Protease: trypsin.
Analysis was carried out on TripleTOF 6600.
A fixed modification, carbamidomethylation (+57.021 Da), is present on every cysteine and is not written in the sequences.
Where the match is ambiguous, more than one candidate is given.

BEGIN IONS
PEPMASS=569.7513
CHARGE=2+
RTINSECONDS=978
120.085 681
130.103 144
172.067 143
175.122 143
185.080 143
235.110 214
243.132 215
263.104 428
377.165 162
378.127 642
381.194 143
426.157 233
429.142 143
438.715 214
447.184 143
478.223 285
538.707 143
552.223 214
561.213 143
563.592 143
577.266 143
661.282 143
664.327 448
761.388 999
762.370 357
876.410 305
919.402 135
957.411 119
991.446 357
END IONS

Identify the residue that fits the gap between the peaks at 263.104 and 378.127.
That is a gap of 115.023, so it matches aspartate (D) (residue mass 115.027).

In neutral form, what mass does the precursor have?
(m/z − 1.00728) × 2 = 1137.488 Da.

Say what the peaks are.
175.122 = y1, 377.165 = y3, 478.223 = y4, 664.327 = y6, 761.388 = y7, 381.194 = y7 2+, 876.410 = y8, 438.715 = y8 2+, 991.446 = y9, 263.104 = b2, 378.127 = b3, 661.282 = b6, 120.085 = a1, 235.110 = a2

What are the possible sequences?
FDDPSVTSDR - very strong, 99%